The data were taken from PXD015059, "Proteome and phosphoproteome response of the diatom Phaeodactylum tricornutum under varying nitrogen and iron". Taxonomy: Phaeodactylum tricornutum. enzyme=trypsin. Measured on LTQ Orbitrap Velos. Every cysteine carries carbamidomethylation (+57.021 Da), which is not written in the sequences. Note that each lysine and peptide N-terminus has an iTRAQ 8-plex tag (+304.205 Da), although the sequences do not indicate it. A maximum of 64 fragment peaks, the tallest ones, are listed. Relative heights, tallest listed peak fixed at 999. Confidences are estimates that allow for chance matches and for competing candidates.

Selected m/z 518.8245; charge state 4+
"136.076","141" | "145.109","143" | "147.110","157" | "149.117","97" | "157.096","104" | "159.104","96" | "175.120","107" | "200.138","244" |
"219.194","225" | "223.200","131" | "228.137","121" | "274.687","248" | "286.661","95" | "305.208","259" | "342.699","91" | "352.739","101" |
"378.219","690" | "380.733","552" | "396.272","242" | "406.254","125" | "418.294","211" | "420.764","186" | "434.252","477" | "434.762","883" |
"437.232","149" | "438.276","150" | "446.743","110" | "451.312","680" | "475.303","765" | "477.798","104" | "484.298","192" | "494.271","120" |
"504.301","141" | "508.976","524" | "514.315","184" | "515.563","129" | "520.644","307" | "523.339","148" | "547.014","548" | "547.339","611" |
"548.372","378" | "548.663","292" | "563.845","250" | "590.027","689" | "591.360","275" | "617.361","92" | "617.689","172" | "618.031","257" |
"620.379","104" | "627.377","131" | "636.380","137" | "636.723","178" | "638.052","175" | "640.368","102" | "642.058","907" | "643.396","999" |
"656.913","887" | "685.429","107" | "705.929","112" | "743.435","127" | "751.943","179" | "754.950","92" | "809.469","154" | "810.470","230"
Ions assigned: 451.312: y1, 548.372: y2, 274.687: y2^2+, 352.739: y3^2+, 523.339: y6^2+, 656.913: y9^2+, 438.276: y9^3+, 547.014: y12^3+, 434.252: b1, 547.339: b2, 380.733: b4^2+, 514.315: b7^2+, 563.845: b8^2+, 620.379: b9^2+, 508.976: b11^3+, 754.950: y11-NH3^2+, 743.435: b4-NH3, 406.254: a1
Best match: ELGRPGIVLERPK
Confidence in the match: confident
Chemical formula: C79[13C]14H162N26[15N]2O24
Precursor error: -1.8 ppm
Cleavages seen: 9 of 12
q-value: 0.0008
Order not shown by the fragments: G3-R4, P5-I7